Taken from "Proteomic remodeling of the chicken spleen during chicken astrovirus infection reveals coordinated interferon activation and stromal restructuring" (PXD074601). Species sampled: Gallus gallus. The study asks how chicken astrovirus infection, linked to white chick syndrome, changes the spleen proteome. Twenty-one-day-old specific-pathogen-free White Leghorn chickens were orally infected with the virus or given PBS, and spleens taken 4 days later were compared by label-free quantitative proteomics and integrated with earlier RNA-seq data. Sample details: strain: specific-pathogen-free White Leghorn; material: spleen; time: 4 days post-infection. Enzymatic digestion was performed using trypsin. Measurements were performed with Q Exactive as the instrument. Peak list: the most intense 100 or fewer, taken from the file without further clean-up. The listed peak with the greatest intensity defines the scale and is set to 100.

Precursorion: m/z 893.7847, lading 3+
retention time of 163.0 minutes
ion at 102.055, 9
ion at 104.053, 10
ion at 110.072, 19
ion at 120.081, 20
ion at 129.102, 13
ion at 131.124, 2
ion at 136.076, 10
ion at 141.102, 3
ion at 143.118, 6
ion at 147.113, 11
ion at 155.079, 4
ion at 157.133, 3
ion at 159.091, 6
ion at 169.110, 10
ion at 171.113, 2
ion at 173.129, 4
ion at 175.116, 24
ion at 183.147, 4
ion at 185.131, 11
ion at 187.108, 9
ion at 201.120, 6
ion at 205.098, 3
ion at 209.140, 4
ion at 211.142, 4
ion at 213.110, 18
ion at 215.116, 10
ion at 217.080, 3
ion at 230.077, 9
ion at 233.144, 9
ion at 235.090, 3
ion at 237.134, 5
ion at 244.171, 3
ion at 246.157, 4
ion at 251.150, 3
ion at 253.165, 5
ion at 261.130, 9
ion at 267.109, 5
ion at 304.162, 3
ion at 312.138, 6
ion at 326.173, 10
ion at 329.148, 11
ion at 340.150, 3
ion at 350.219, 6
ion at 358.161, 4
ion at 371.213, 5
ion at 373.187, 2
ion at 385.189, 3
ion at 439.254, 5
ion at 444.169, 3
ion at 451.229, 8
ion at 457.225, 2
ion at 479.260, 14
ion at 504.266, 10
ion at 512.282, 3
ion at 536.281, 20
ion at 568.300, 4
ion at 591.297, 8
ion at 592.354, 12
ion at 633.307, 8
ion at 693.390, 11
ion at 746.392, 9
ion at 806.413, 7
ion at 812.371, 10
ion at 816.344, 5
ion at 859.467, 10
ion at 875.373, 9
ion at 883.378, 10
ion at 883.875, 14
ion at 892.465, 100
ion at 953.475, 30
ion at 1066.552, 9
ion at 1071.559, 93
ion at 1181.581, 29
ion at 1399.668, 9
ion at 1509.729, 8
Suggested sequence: LVHEITMELDVNDVPDLLEDELK
Conf.: 99%
Precursor neutral mass: 2678.332 Da
Identified fragments:
102.055  Imm-E
104.053  Imm-M
110.072  Imm-H
129.102  y_1-H2O
147.113  y_1
209.140  int VH-CO
230.077  int ND
237.134  int VH
267.109  int HE
326.173  int PDL
329.148  int DVN
340.150  int ELD-H2O
350.219  b_3
358.161  int ELD
439.254  int PDLL
444.169  int DVND
479.260  b_4
504.266  y_4
536.281  y_9++
568.300  int PDLLE
591.297  b_10++
592.354  b_5
633.307  y_5
693.390  b_6
746.392  y_6
806.413  b_7-H2O
859.467  y_7
953.475  b_8
1066.552  b_9
1071.559  y_9
1181.581  b_10
1509.729  b_13